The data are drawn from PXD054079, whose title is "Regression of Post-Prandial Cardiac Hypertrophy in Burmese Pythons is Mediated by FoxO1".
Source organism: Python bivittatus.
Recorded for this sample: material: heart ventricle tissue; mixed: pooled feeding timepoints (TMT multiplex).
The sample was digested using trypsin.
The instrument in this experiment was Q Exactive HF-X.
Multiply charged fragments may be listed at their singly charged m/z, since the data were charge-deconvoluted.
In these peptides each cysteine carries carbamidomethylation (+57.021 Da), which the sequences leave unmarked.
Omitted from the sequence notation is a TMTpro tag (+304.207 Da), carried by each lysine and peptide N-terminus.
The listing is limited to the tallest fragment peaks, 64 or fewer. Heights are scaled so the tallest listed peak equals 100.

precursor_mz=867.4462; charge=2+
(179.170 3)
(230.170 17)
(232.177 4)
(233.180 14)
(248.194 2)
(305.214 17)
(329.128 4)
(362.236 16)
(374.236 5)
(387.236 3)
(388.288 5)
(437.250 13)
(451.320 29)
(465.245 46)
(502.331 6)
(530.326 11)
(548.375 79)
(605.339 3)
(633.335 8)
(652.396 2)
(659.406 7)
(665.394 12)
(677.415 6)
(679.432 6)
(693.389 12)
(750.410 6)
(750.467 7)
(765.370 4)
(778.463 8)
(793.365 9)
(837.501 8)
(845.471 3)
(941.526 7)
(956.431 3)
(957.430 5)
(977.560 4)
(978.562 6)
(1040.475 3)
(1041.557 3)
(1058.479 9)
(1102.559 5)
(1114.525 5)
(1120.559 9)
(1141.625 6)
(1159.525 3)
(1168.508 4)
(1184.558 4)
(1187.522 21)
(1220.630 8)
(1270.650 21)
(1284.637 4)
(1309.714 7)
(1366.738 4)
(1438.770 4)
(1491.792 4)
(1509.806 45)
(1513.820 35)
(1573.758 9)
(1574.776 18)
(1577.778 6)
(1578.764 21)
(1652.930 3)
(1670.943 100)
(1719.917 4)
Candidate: CPACYTEPK (0.99)
Mods: only the fixed ones
Formula: C63[13C]14H122N14[15N]4O22S2
Matched intensity: 32%
Bonds covered: 7 of 8
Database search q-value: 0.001
From protein: Phospholipase A2 inhibitor and Ly6/PLAUR domain-containing protein-like (LOC103067723, A0A9F2WKG4)
Species: Python bivittatus
Measured neutral mass: 1732.878 Da
Order not shown by the fragments: P2-A3
Annotated peaks:
m/z 548.375: y2
m/z 465.245: b1
m/z 451.320: y1
m/z 305.214: whole tag
m/z 437.250: a1
m/z 793.365: b4
m/z 778.463: y4
m/z 633.335: b3
m/z 659.406: y3-H2O
m/z 941.526: y5
m/z 677.415: y3
m/z 1168.508: b7-H2O
m/z 765.370: a4
m/z 329.128: PAC internal
m/z 605.339: a3
m/z 956.431: b5